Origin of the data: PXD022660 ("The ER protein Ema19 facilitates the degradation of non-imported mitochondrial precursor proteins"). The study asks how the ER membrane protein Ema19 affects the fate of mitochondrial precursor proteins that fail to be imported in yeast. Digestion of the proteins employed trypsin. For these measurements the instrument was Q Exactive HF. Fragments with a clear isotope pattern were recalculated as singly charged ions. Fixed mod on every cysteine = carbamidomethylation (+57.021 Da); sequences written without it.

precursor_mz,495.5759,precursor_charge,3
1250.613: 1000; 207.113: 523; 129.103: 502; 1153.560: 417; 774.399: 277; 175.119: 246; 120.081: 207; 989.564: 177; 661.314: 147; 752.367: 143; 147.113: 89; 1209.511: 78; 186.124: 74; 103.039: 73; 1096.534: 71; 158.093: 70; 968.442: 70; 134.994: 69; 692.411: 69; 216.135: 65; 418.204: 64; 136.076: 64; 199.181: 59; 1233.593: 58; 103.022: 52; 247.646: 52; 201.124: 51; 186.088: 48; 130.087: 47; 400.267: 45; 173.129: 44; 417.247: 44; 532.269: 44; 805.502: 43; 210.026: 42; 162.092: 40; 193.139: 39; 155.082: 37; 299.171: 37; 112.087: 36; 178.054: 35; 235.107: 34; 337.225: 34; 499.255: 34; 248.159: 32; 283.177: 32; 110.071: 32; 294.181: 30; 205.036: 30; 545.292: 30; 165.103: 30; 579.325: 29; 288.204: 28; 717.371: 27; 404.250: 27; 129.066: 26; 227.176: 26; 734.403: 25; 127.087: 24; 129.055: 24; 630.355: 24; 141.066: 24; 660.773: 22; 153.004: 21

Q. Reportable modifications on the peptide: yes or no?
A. No.

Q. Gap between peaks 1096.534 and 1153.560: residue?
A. The gap comes to 57.026. The residue that fits is glycine (G), residue mass 57.021.

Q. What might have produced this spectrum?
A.
* SFPGKTDEEYRR: secure, 99%

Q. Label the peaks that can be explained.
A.
112.087 → imm. R-NH3
120.081 → imm. F
127.087 → int. PG-CO
136.076 → imm. Y
155.082 → int. PG
158.093 → y1-NH3
175.119 → y1
186.124 → int. GK
207.113 → a2
235.107 → b2
247.646 → y3^2
283.177 → int. PGK
499.255 → int. PGKTD
752.367 → y5
968.442 → y7
1096.534 → y8
1153.560 → y9
1233.593 → y10-NH3
1250.613 → y10

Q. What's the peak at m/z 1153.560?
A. m/z 1153.560 is assigned as y9, that is, the last 9 residues (GKTDEEYRR), charge 1+.

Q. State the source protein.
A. Protein GCN20 (GCN20, P43535, Saccharomyces cerevisiae), residues 621 to 632.

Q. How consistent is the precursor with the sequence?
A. By calculation the m/z is 495.5758, which means an error of +0.2 ppm.